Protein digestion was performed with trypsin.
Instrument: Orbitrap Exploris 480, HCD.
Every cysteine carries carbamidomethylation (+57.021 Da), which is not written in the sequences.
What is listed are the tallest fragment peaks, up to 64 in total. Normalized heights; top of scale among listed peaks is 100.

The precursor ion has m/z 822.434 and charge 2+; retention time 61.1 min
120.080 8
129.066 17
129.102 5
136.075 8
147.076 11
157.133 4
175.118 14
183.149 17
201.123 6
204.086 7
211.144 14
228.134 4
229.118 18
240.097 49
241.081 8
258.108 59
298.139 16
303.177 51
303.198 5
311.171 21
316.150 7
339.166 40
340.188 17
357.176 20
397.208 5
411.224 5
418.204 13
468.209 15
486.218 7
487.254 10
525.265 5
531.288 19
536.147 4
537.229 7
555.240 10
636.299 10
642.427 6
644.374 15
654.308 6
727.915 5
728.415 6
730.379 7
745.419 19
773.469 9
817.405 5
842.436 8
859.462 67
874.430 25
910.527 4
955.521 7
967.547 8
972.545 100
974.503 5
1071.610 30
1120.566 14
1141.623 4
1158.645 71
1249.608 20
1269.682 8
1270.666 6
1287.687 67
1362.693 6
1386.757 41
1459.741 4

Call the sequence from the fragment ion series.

Precursor record: m/z 822.434 | charge 2+ | neutral mass 1642.853 Da.

y series, C-terminal residue first, counted from water plus a proton (19.018):
y1 175.118: +156.100 = R
y? 303.177: +128.059 = a gap that fits Q, or A + G (order open)
y? 418.204: +115.027 = D
y? 531.288: +113.084 = L/I
y? 644.374: +113.086 = L/I
y? 745.419: +101.045 = T
y? 859.462: +114.043 = N
y? 972.545: +113.083 = L/I
y? 1071.610: +99.065 = V
y? 1158.645: +87.035 = S
y? 1287.687: +129.042 = E
y? 1386.757: +99.070 = V
Beyond the last y ion, up to the whole peptide (MH+): 257.10 = a gap that fits A + W, or E + Q (order open)

b series from the N-terminal end, starting value H+ (1.007):
b2 258.108: +257.101 = a gap that fits A + W, or C(+57.02) + P, or E + Q (order open)
b3 357.176: +99.068 = V
b4 486.218: +129.042 = E

Together the steps give (257.101 Da)VESVLNTLLD(128.059 Da)R, with each open stretch written as its mass. L is written for L/I.

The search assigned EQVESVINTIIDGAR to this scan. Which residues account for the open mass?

257.101 = EQ (calculated 257.101)
128.059 = GA (calculated 128.059)
Its calculated mass is 1642.853 Da, and the precursor gives 1642.853.

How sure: almost certain
Fragment annotation:
175.12 → y1
303.18 → y3
418.20 → y4
531.29 → y5
644.37 → y6
745.42 → y7
859.46 → y8
972.55 → y9
1071.61 → y10
1158.65 → y11
1287.69 → y12
1386.76 → y13
258.11 → b2
357.18 → b3
486.22 → b4
842.44 → y8-NH3
955.52 → y9-NH3
1141.62 → y11-NH3
1269.68 → y12-H2O
1270.67 → y12-NH3
240.10 → b2-H2O
241.08 → b2-NH3
339.17 → b3-H2O
468.21 → b4-H2O
555.24 → b5-H2O
654.31 → b6-H2O
129.07 → internal GA
201.12 → internal VE-CO
228.13 → internal QV
229.12 → internal VE
298.14 → internal VES-H2O
316.15 → internal VES